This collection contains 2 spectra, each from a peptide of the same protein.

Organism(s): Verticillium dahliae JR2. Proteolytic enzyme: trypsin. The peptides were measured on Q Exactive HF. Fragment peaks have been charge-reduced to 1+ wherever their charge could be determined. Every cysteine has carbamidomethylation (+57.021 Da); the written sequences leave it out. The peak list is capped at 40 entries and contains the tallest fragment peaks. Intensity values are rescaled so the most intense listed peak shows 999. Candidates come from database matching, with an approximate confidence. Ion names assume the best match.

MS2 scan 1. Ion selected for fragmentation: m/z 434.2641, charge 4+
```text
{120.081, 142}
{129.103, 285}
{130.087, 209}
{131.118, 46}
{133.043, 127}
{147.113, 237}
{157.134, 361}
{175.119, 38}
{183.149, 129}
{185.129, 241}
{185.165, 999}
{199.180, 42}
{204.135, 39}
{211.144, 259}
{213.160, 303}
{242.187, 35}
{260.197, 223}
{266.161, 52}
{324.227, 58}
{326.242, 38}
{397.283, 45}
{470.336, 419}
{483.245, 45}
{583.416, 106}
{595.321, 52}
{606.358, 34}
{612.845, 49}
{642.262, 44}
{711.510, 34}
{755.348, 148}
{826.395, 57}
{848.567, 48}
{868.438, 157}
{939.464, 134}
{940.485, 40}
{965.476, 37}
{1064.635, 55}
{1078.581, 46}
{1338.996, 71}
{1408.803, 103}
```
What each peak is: y1 +K at 147.113, y2 +I at 260.197, y4 +PL at 470.336, y5 +I at 583.416, y6 +K at 711.510, y7 +H at 848.567, y9 +SE at 1064.635, y10^2+ +C at 612.845, y12 +AL at 1408.803, b2 +LV at 213.160, b3 +I at 326.242, b4 +A at 397.283, y1-H2O at 129.103, y1-NH3 at 130.087, y2-H2O at 242.187, a2 at 185.165, internal-IA-CO at 157.134, internal-IP-CO at 183.149, internal-IA at 185.129, internal-IP at 211.144, internal-HK at 266.161, internal-IPL at 324.227, C(cam) immonium at 133.043
Best match: LVIALCSEHKIPLIK
Est. probability: 99%

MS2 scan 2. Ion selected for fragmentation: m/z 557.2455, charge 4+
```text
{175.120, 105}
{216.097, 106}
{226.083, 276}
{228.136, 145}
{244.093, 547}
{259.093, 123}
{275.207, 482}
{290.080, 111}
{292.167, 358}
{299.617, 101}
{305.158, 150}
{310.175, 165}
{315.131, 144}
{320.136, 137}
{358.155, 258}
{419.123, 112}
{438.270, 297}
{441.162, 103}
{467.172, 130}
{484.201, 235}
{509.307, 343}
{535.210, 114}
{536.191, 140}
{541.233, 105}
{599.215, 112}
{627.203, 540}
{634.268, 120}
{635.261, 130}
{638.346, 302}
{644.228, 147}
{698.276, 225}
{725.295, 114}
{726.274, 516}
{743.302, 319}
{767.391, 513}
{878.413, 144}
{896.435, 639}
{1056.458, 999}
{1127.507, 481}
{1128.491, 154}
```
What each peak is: y2 +KK at 275.207, y3 +Y at 438.270, y4 +A at 509.307, y5 +E at 638.346, y6 +E at 767.391, y7 +E at 896.435, y8 +C at 1056.458, y9 +A at 1127.507, b4 at 484.201, b5 +C at 644.228, b6 +V at 743.302, y7-H2O at 878.413, b3-NH3 at 320.136, b4-NH3 at 467.172, b5-NH3 at 627.203, b6-H2O at 725.295, b6-NH3 at 726.274, b9-H2O^2+ at 541.233, internal-NE-CO at 216.097, internal-NE-H2O at 226.083, internal-LN at 228.136, internal-NE at 244.093, internal-EE at 259.093, internal-CE at 290.080, internal-YK at 292.167, internal-NEA at 315.131, internal-CEE at 419.123
Best match: QAHM(+15.99)CVLNEACEEEAYKK
Est. probability: 99%

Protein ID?
40S ribosomal protein S12 (BJF96_g9969, A0A2J8D1Z1).

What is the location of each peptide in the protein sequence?
QAHMCVLNEACEEEAYKK (62-79), LVIALCSEHKIPLIK (80-94).

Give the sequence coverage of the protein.
Out of 148 residues, 33; that is 22%.